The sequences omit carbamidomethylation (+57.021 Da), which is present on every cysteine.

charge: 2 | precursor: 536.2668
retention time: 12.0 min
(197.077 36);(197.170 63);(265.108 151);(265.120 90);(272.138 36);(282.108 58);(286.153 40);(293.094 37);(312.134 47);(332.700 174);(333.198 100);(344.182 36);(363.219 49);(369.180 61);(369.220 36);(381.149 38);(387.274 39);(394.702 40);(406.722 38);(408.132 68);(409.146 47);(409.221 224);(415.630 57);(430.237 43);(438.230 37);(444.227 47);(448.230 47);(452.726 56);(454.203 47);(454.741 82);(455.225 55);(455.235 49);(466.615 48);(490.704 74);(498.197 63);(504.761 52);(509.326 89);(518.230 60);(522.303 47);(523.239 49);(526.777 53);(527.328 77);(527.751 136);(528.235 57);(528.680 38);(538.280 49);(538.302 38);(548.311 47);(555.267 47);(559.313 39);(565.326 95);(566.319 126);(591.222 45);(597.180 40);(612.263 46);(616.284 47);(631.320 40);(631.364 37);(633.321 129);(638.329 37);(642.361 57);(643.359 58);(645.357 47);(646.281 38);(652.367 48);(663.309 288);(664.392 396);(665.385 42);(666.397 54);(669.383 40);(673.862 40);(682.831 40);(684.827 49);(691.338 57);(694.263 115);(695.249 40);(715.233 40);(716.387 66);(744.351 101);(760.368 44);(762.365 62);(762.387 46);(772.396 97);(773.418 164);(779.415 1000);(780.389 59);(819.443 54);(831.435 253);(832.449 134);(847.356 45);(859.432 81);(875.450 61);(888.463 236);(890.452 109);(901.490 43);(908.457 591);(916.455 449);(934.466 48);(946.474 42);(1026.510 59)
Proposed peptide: YEDVRPVGH
Confidence: 99%
PTMs: none | Chemical formula: C47H70N14O15 | Monoisotopic mass: 1070.5145 Da | Explained intensity: 48% | Cleavages seen: 8 of 8 | Order taken from the database: none
Assigned peaks: a2 (265.120) | y6²⁺ (332.700) | y4 (409.221) | y8²⁺ (454.741) | parent-NH3²⁺ (527.751) | y5 (565.326) | b5-NH3 (646.281) | b5 (663.309) | y6 (664.392) | b6 (760.368) | y7-NH3 (762.387) | y7 (779.415) | a7 (831.435) | b7 (859.432) | a8 (888.463) | y8-H2O (890.452) | y8 (908.457) | b8 (916.455)

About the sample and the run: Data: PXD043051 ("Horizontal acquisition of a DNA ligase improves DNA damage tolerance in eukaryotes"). Sample: Adineta vaga. Conditions of this sample: material: whole animal soluble protein extract. The enzyme used for digestion was trypsin. Instrument = timsTOF Pro.